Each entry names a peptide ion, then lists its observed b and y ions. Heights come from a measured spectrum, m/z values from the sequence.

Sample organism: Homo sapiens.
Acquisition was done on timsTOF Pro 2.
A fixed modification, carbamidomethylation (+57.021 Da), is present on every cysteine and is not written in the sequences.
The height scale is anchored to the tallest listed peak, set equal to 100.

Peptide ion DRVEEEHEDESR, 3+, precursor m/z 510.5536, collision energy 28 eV
448.199[100] = b7²⁺
500.246[35] = b4
506.221[23] = y4
515.707[28] = y8²⁺
580.229[22] = y9²⁺
629.289[35] = b5
635.263[47] = y5
758.332[42] = b6
895.390[19] = b7

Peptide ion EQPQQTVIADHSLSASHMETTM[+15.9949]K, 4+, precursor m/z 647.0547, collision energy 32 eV
625.286[100] = y5
669.805[57] = y12²⁺
738.334[57] = y13²⁺
756.327[35] = y6
831.367[70] = y15²⁺
887.909[31] = y16²⁺

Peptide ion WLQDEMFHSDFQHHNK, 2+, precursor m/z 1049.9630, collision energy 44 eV
300.171[100] = b2
428.229[68] = b3
535.274[100] = y4
543.256[60] = b4
672.299[63] = b5
925.427[35] = y7
1149.518[45] = y9

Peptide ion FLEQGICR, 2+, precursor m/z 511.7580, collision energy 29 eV
261.160[44] = b2
335.150[60] = y2
390.202[10] = b3
505.255[42] = y4
518.261[39] = b4
575.282[51] = b5
633.314[68] = y5
762.356[100] = y6
848.397[31] = b7
875.440[11] = y7

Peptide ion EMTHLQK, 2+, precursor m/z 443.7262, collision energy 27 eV
275.171[23] = y2
388.255[64] = y3
499.197[60] = b4
525.314[83] = y4
612.281[42] = b5
626.362[100] = y5
740.340[61] = b6
757.403[55] = y6

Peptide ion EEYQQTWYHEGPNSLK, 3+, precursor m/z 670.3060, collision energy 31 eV
259.092[27] = b2
260.197[37] = y2
347.229[17] = y3
422.156[33] = b3
441.227[29] = y8²⁺
522.759[54] = y9²⁺
550.214[23] = b4
558.325[15] = y5
615.346[43] = y6
615.799[100] = y10²⁺
633.265[12] = b9²⁺
666.323[75] = y11²⁺
730.352[91] = y12²⁺
744.389[39] = y7
779.321[18] = b6
794.381[49] = y13²⁺
875.361[22] = b14²⁺
875.913[50] = y14²⁺
881.448[44] = y8
931.903[6] = b15²⁺
940.434[23] = y15²⁺
1044.511[6] = y9

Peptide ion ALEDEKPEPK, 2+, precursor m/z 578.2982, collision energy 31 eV
373.208[100] = y3
429.198[64] = b4
470.261[69] = y4
598.356[48] = y5
727.398[24] = y6
842.425[95] = y7
971.468[90] = y8

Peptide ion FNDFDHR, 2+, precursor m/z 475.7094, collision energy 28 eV
262.119[17] = b2
312.178[100] = y2
377.146[11] = b3
427.205[43] = y3
574.273[41] = y4
689.300[60] = y5
776.300[5] = b6
803.343[71] = y6